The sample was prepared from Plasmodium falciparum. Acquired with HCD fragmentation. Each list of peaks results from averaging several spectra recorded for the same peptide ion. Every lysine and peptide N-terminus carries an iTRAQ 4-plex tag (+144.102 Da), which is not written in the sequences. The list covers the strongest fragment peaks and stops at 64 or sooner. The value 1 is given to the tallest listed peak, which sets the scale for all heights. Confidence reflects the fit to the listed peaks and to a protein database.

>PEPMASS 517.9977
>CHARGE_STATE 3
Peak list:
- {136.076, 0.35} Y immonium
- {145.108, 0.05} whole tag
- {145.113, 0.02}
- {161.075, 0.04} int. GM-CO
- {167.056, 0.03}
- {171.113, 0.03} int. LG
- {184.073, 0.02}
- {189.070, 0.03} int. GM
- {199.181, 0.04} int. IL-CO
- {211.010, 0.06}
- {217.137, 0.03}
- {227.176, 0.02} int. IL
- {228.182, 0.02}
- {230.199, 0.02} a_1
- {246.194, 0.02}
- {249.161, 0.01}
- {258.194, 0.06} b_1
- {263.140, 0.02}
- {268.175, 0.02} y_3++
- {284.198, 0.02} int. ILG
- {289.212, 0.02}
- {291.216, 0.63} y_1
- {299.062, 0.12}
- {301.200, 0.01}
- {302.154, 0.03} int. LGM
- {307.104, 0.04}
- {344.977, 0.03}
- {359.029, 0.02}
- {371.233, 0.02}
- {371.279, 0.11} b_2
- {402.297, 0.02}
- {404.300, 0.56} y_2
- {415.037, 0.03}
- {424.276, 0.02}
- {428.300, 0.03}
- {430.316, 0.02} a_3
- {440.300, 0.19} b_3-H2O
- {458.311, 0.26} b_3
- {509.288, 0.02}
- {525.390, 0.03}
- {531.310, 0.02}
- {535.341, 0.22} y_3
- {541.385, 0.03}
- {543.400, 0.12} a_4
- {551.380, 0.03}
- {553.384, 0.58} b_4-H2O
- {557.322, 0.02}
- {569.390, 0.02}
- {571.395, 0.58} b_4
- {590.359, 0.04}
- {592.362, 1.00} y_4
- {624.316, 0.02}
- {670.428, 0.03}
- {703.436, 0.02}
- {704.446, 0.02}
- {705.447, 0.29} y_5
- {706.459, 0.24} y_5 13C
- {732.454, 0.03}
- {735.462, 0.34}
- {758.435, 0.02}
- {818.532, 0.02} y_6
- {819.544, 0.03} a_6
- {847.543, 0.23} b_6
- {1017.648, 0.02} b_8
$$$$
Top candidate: LLSLYILGMLK
Confidence: 99%
Could also be: none close
PTMs: only the fixed ones
Bonds covered: 10 of 10
Order not fixed by the main ion series: none